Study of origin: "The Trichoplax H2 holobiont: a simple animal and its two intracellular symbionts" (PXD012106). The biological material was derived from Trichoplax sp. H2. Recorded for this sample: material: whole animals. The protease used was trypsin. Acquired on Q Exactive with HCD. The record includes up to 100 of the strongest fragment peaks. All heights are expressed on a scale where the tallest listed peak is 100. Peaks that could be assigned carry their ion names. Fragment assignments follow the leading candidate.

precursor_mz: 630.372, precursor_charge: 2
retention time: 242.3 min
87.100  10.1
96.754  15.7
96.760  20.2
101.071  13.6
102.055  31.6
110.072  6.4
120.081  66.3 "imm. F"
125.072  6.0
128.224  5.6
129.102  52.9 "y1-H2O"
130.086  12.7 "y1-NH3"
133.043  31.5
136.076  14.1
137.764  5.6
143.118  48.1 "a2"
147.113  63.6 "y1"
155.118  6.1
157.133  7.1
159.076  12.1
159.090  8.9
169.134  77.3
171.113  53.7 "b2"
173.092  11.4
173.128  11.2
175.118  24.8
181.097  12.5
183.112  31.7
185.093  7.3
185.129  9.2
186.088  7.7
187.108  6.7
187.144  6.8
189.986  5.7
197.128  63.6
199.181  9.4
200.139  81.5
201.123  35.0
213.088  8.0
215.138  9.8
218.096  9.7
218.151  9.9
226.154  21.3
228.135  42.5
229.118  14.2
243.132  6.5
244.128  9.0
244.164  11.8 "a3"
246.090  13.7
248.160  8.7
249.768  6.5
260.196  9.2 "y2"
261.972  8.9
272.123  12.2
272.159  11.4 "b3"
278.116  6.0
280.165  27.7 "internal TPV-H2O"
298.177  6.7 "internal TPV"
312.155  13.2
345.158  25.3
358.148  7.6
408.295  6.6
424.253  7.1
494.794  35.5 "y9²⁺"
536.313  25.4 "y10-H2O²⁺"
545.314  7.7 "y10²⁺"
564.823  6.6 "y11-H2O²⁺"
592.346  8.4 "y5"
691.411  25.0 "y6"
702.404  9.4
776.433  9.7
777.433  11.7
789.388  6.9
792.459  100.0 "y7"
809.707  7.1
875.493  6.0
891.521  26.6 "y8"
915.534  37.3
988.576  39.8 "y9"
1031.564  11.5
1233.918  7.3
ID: LGTPVTVANFLK
Probability: 99%
Modifications: none
Matched intensity: 40%
Backbone bonds with an ion: 8 of 11
Source protein: RWD domain-containing protein (TRIADDRAFT_34127, B3SDR6)
Order not fixed by the main ion series: L1-G2, A8-F10